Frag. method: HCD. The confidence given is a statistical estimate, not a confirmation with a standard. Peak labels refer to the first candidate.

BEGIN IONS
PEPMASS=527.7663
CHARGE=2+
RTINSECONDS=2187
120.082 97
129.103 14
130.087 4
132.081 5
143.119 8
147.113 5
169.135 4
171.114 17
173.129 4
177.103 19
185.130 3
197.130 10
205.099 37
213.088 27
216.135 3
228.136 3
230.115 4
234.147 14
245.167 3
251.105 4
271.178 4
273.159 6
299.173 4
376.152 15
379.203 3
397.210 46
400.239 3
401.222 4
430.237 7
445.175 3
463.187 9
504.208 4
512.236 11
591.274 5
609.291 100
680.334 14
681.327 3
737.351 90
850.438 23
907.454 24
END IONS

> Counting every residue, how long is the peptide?
Its length is 10 residues.

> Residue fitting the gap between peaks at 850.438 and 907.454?
That is a gap of 57.016, so it matches glycine (G) (residue mass 57.021).

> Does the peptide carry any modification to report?
Modifications to report: none.

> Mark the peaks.
147.113 [y1 +K]; 234.147 [y2 +S]; 397.210 [y3 +Y]; 512.236 [y4 +D]; 609.291 [y5 +P]; 680.334 [y6 +A]; 737.351 [y7 +G]; 850.438 [y8 +L]; 907.454 [y9 +G]; 205.099 [b2 +FG]; 129.103 [y1-H2O]; 130.087 [y1-NH3]; 216.135 [y2-H2O]; 379.203 [y3-H2O]; 591.274 [y5-H2O]; 177.103 [a2]; 143.119 [int. GL-CO]; 171.114 [int. GL]; 213.088 [int. PD]; 228.136 [int. GLG]; 251.105 [int. YS]; 299.173 [int. GLGA]; 376.152 [int. PDY]; 463.187 [int. PDYS]; 120.082 [imm F]

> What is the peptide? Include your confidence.
FGLGAPDYSK
Certainty: confident, 99%

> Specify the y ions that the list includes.
y1, y2, y3, y4, y5, y6, y7, y8 and y9.